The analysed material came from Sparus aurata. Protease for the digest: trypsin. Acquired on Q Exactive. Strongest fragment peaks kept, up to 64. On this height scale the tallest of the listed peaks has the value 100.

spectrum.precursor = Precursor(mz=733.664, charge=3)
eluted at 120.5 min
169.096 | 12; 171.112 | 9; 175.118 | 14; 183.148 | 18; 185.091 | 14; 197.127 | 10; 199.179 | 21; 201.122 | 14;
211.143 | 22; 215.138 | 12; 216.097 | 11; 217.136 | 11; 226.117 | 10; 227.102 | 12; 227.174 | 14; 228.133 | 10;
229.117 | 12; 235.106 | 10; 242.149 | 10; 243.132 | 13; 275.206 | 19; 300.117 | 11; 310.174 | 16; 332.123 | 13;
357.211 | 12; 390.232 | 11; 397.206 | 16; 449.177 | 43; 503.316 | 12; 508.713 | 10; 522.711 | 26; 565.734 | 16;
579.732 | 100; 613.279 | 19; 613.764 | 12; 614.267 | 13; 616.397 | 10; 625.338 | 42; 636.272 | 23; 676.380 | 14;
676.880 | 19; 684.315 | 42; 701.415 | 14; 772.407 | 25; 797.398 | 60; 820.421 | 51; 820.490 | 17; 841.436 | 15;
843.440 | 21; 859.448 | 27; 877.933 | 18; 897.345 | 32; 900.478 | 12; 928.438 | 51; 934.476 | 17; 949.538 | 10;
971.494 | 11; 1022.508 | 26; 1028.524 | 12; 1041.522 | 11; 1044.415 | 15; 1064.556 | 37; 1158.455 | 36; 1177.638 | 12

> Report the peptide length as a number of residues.
Residues: 18.

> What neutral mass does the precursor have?
The calculation (m/z − 1.00728) × 3 returns 2197.970 Da.

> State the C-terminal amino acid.
Lysine, K.

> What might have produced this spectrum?
[+42.0106]-MEHRDADFNIMLATDSYK, near certain

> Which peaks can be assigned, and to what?
y2 = 310.174, y3 = 397.206, b7^2+ = 449.177, b8^2+ = 522.711, b9^2+ = 579.732, y5 = 613.279, b10^2+ = 636.272, y6 = 684.315, y7 = 797.398, b7 = 897.345, y8 = 928.438, y9 = 1041.522, b8 = 1044.415, b9 = 1158.455

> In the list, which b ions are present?
b7, b8, b9 and b10.

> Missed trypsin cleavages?
Yes: after R4 (1 in all).

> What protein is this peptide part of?
Nicotinamide phosphoribosyltransferase (NAMPT, A0A671Z1X5), residues 1 to 18.

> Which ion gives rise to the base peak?
m/z 579.732 is labelled b9^2+, which refers to the first 9 residues (MEHRDADFN), charge 2+.